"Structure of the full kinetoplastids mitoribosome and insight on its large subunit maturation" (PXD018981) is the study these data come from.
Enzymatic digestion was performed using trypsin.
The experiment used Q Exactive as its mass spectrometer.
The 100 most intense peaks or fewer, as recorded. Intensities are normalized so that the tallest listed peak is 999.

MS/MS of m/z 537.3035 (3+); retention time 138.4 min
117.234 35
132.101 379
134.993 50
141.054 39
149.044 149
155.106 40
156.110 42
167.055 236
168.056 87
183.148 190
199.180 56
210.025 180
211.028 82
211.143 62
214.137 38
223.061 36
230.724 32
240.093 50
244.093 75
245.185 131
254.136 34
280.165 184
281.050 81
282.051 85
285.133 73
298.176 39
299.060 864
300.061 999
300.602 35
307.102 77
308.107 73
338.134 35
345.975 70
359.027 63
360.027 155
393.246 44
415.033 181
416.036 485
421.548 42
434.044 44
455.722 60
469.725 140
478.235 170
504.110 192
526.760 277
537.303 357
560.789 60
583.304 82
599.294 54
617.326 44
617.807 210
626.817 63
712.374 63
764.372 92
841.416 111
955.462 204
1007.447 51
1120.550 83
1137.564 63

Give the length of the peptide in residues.
14 residues in total.

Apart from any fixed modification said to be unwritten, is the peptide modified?
No reportable modification.

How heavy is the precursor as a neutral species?
By the relation M = (m/z − 1.00728) × 3, M is 1608.889 Da.

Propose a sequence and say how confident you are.
HFKDAIENPLSLLL - very high

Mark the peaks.
132.101 (y1) | 245.185 (y2) | 280.165 (int. PLS-H2O) | 285.133 (b2) | 298.176 (int. PLS) | 469.725 (b8-NH3++) | 478.235 (b8++) | 526.760 (b9++) | 537.303 (p+++) | 583.304 (b10++) | 599.294 (b5) | 617.807 (b11-H2O++) | 626.817 (b11++) | 712.374 (b6) | 841.416 (b7) | 955.462 (b8)

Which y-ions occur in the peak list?
y1 and y2.

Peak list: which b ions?
b2, b5, b6, b7, b8, b9, b10 and b11.

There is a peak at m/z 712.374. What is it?
m/z 712.374 is b6: the first 6 residues (HFKDAI), charge 1+.